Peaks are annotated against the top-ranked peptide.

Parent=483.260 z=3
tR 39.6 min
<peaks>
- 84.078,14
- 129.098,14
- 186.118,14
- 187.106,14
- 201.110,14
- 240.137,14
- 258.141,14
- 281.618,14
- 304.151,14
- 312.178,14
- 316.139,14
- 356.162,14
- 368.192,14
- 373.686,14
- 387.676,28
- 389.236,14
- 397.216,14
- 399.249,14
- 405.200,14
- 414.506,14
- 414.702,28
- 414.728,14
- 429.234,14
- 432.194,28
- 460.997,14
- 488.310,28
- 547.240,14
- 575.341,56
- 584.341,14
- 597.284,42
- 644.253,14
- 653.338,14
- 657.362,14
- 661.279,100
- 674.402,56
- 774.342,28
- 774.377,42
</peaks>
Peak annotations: 389.236 y_3+, 488.310 y_4+, 575.341 y_5+, 674.402 y_6+, 432.194 b_3+, 547.240 b_4+, 661.279 b_5+, 774.342 b_6+, 387.676 b_6++, 258.141 y_2-H2O+, 186.118 y_3-H2O++, 644.253 b_5-NH3+, 187.106 int(VS), 429.234 int(SVIE)
Best match: RM(+15.99)QDNLVSVIEK
Probability: 99%
Modified residues: oxidation on M2 | Formula: C60H106N18O21S | Monoisotopic mass: 1446.7501 Da | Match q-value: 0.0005 | Precursor neutral mass: 1446.758 Da | Stretches of unproven order: R1-Q3, I10-K12

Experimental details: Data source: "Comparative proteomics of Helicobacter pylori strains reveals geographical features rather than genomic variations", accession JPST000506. Sample details: organism: Helicobacter pylori. The sample was digested using trypsin.